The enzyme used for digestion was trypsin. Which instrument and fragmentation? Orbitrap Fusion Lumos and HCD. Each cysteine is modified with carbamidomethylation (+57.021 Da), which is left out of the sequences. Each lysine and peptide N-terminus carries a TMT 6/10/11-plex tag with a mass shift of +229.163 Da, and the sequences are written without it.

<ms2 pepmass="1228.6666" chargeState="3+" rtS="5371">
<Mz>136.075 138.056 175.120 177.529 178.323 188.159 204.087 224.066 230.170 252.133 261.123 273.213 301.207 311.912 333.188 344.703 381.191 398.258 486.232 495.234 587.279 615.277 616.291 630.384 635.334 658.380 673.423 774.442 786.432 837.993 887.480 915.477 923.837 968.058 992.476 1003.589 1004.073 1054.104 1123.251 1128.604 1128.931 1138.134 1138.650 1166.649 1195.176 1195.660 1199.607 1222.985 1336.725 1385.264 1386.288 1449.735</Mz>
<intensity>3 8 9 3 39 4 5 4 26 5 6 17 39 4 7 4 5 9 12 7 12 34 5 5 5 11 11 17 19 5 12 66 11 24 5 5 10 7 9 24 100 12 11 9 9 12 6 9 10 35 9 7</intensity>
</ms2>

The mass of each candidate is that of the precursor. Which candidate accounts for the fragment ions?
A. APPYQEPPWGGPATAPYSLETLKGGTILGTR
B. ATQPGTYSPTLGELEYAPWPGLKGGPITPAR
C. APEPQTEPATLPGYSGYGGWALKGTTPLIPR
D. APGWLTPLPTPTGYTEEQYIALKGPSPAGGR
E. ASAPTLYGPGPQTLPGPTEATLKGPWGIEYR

APPYQEPPWGGPATAPYSLETLKGGTILGTR, listed as A.

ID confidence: high
Marked peaks: 175.120 [y1], 333.188 [y3], 774.442 [y8], 673.423 [y11^2], 837.993 [y14^2], 968.058 [y16^2], 1003.589 [y17^2], 1054.104 [y18^2], 1138.134 [y20^2], 1166.649 [y21^2], 1195.176 [y22^2], 1336.725 [y24^2], 1385.264 [y25^2], 1128.604 [y30^3], 301.207 [b1], 398.258 [b2], 658.380 [b4], 786.432 [b5], 915.477 [b6], 273.213 [a1], 630.384 [a4], 887.480 [a6], 1222.985 [prec-NH3^3], 261.123 [int. PY], 381.191 [int. PPW], 486.232 [int. PPYQ], 495.234 [int. PPWGG], 615.277 [int. PPYQE], 136.075 [Imm-Y], 230.170 [tag ion]